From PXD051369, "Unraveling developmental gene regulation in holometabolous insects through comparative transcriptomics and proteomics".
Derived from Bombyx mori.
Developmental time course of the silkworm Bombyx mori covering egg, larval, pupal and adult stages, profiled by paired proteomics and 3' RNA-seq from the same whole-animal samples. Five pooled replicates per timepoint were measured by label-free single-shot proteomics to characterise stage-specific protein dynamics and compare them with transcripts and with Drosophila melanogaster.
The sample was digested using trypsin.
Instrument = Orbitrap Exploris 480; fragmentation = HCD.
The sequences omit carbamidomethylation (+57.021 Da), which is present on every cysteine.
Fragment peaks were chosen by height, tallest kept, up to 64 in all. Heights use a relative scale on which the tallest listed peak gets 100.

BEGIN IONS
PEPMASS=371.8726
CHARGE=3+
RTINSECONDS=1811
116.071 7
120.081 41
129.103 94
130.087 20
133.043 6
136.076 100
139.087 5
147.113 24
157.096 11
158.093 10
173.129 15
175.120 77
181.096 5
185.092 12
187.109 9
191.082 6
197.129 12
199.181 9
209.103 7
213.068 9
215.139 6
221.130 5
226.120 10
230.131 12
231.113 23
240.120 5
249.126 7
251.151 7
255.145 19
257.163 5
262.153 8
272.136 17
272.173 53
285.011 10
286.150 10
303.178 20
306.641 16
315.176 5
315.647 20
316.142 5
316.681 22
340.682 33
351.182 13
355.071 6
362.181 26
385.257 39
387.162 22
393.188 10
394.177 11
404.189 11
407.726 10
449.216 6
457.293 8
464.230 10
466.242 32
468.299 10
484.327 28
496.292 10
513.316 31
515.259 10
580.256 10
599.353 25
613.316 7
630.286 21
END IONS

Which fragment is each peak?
[(175.120, "y1"), (272.173, "y2"), (385.257, "y3"), (484.327, "y4"), (599.353, "y5"), (387.162, "b3"), (630.286, "b5"), (315.647, "b5++"), (255.145, "y2-NH3"), (272.136, "b2"), (306.641, "b5-H2O++"), (515.259, "b4"), (158.093, "y1-NH3"), (249.126, "b4-H2O++")]

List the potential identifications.
RDDKDVLPR
Conf.: very high, 99%

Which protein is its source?
DZF domain-containing protein (A0A8R2HN63), residues 746 to 754; number of other genes with the same peptide: 2.

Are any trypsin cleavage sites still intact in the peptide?
2 altogether: after R1 and K4.